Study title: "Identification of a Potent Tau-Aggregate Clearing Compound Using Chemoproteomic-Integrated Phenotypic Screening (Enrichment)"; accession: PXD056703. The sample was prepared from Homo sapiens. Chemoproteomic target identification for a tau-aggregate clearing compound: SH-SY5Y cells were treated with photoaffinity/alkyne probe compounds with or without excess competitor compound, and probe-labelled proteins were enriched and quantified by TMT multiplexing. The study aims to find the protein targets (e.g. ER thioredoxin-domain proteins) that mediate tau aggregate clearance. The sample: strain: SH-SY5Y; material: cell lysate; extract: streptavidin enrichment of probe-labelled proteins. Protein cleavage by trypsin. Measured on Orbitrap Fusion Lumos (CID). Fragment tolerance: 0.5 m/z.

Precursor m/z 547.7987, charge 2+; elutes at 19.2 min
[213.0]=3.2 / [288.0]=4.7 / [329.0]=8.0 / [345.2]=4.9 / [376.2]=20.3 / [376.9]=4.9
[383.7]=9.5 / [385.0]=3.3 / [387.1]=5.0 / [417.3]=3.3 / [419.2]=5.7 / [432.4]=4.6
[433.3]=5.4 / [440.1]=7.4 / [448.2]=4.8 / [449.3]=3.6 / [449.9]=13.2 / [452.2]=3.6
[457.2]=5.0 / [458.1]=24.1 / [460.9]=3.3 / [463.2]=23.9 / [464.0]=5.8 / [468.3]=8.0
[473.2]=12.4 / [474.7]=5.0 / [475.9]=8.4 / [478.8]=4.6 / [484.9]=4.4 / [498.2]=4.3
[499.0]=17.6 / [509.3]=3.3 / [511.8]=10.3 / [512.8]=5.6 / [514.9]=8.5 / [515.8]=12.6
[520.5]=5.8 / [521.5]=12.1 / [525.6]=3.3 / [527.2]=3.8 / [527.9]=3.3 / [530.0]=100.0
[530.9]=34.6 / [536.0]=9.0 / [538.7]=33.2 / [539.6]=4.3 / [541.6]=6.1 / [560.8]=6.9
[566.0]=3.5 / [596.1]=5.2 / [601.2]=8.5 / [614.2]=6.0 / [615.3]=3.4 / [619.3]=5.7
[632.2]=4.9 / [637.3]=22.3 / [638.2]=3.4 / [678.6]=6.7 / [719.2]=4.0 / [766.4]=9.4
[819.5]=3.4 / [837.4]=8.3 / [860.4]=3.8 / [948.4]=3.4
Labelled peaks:
376.2	y1 +K[+229.1629]
463.2	y2 +S
637.3	y4 +SS
766.4	y5 +E
383.7	y5 2+
837.4	y6 +A
475.9	y7 2+ +L
329.0	b4
458.1	b5 +E
632.2	b7 +SS
719.2	b8 +S
619.3	y4-H2O
819.5	y6-H2O
440.1	b5-H2O
527.2	b6-H2O
614.2	b7-H2O
538.7	p-H2O 2+
464.0	y2 isotope
638.2	y4 isotope
Interpretation: SGLAESSSK[+229.1629]
Est. probability: 0.99
Calculated mass: 1093.5818 Da; Share of listed intensity explained: 35%; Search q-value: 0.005; Residues whose order the peaks leave open: S1-G2